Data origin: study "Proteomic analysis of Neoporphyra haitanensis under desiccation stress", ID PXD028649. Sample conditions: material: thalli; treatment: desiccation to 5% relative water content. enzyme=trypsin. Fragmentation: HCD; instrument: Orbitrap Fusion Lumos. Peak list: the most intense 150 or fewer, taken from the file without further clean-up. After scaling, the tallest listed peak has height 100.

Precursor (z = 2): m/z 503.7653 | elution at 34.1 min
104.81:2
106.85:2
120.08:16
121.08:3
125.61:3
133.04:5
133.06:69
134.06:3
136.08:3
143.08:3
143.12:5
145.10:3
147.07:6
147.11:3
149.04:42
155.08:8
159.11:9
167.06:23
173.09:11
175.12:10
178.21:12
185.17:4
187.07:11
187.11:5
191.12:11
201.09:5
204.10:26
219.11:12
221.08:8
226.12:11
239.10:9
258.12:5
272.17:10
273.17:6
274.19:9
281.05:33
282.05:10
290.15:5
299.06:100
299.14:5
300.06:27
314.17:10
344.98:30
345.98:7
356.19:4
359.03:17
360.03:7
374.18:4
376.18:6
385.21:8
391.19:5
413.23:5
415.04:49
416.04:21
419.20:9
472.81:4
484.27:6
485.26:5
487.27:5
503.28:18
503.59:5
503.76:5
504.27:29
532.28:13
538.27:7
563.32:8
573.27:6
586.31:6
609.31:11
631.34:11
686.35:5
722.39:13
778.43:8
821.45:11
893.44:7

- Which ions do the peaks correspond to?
  133.06 -> y1, 204.10 -> y2, 120.08 -> imm(F), 532.28 -> b5, 219.11 -> b2, 191.12 -> a2, 187.07 -> y2-NH3, 631.34 -> b6, 314.17 -> int. AEL, 419.20 -> b4, 385.21 -> int. AAEL, 376.18 -> y4, 290.15 -> b3, 121.08 -> imm(F) 13C, 134.06 -> y1 13C

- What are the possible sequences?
  FAAELVATAN [near certain]

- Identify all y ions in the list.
  y1, y2 and y4.

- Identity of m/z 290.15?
  For m/z 290.15, the assignment is b3: the first 3 residues (FAA), charge 1+.

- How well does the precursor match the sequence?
  +2.9 ppm, based on a calculated m/z of 503.7638.

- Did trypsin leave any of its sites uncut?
  No.